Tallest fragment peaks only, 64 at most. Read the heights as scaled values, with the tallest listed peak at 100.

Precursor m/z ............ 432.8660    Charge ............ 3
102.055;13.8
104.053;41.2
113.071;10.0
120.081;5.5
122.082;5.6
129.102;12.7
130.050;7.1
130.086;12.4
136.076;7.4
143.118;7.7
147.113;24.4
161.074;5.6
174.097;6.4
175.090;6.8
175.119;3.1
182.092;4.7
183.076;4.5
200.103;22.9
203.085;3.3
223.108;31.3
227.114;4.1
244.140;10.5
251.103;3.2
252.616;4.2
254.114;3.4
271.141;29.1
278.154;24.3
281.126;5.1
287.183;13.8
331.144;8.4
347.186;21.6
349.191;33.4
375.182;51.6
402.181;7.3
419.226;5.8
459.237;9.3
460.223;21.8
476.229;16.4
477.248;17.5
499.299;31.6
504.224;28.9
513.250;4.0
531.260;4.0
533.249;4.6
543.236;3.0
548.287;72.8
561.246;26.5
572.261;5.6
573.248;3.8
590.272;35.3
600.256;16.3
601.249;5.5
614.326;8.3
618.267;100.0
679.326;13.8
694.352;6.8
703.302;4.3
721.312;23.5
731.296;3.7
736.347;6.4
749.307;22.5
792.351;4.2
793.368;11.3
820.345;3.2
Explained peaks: 618.267 (b6), 548.287 (y5), 375.182 (b3), 104.053 (imm. M), 590.272 (a6), 349.191 (y3), 271.141 (internal AQA), 504.224 (b4), 561.246 (b5), 147.113 (y1), 278.154 (y2), 721.312 (a7), 200.103 (internal AQ), 749.307 (b7), 460.223 (y4-NH3), 347.186 (a3), 477.248 (y4), 476.229 (a4), 600.256 (b6-H2O), 102.055 (imm. E), 679.326 (y6), 129.102 (y1-H2O), 130.086 (y1-NH3), 793.368 (y8), 244.140 (b2), 459.237 (y4-H2O), 331.144 (internal MAQ), 402.181 (internal MAQA), 175.090 (internal MA-CO), 736.347 (y7), 281.126 (b5^2), 533.249 (a5), 792.351 (a8), 252.616 (b4^2), 227.114 (b2-NH3), 531.260 (y5-NH3), 731.296 (b7-H2O), 203.085 (internal MA), 820.345 (b8), 543.236 (b5-H2O)
Peptide candidates: {"RSMEGGMAQAMK": "firm"}
Modifications: none; Formula: C50H89N17O17S3; Error: -1.8 ppm; Bond coverage: 10 of 11; Order taken from the database: R1-S2

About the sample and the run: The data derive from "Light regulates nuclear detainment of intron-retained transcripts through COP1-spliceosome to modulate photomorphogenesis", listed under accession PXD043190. The sample was sourced from Arabidopsis thaliana. The sample: genotype: DCS1 overexpression (YFP tag); treatment: immunoprecipitation bait DCS1 (YFP tag). Enzyme: trypsin. MS instrument: Orbitrap Fusion | fragmentation: HCD.